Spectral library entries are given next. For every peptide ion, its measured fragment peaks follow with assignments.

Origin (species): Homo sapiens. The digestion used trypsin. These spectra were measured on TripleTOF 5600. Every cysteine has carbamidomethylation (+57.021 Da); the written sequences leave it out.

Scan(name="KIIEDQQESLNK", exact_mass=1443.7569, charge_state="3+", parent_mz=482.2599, mz=[84.045, 84.082, 86.096, 101.071, 129.102, 197.165, 199.181, 209.095, 226.115, 241.087, 242.195, 244.092, 244.130, 261.152, 261.164, 327.276, 350.690, 355.128, 355.257, 355.276, 364.208, 372.717, 373.144, 374.251, 379.231, 429.738, 433.224, 460.258, 461.275, 464.208, 466.305, 468.204, 473.271, 484.295, 484.312, 484.331, 486.218, 561.296, 572.294, 572.321, 581.342, 590.298, 590.324, 596.300, 599.333, 599.363, 616.357, 616.377, 683.339, 701.329, 701.357, 701.383, 710.372, 718.378, 727.384, 727.403, 727.427, 749.336, 812.397, 855.455, 1053.524], abundance=[336, 199, 137, 112, 310, 216, 96, 119, 198, 93, 139, 111, 155, 323, 278, 163, 119, 186, 137, 537, 119, 96, 153, 102, 94, 113, 102, 94, 1000, 151, 96, 93, 104, 114, 413, 138, 96, 119, 284, 122, 112, 534, 820, 162, 469, 283, 327, 438, 113, 225, 164, 130, 120, 311, 226, 352, 232, 93, 148, 273, 93], annotation=["imm. E-H2O", "imm. K-NH3", "imm. L/I", "imm. Q", "y1-H2O", "", "", "", "", "", "", "int DQ", "y2-NH3", "y2", "", "a3", "y6-H2O++", "", "", "b3", "b6++", "", "", "", "", "", "", "", "y4", "", "b4-H2O", "", "", "", "b4", "", "", "", "y5-H2O", "", "b5-H2O", "", "y5", "", "b5", "", "", "", "", "", "y6-NH3", "", "b6-NH3", "y6", "", "b6", "", "", "", "b7", "b9-H2O"])
Match probability: 0.99

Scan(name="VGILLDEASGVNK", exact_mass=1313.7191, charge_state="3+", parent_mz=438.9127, mz=[86.097, 102.057, 129.102, 136.071, 147.113, 199.181, 226.118, 227.176, 229.117, 235.132, 243.136, 244.131, 245.077, 246.192, 261.159, 262.150, 270.180, 284.203, 293.114, 355.271, 356.228, 360.222, 375.171, 383.267, 406.203, 409.245, 417.238, 417.256, 418.241, 477.275, 483.598, 487.265, 488.253, 489.244, 496.351, 498.309, 504.269, 504.291, 505.265, 506.280, 515.245, 519.280, 531.304, 538.286, 538.303, 575.316, 576.296, 611.396, 627.327, 651.344, 651.376, 705.357, 712.416, 715.342, 722.422, 740.425, 764.454, 764.477, 820.387], abundance=[358, 40, 91, 49, 40, 453, 37, 248, 44, 40, 109, 100, 49, 41, 118, 37, 86, 49, 36, 59, 59, 36, 58, 54, 158, 127, 45, 50, 72, 86, 37, 40, 36, 40, 40, 42, 63, 268, 54, 45, 49, 52, 40, 72, 81, 131, 49, 45, 41, 234, 1000, 44, 37, 36, 40, 72, 152, 50, 46], annotation=["imm. L/I", "", "a2", "", "y1", "", "", "", "", "", "", "y2-NH3", "", "", "y2", "", "b3", "", "", "a4", "", "y3", "", "b4", "", "", "y4", "", "", "", "", "", "", "", "b5", "", "y5", "", "", "", "", "", "", "", "", "y6", "", "", "", "", "", "", "", "", "b7-H2O", "b7", "", "", ""])
Match probability: 0.99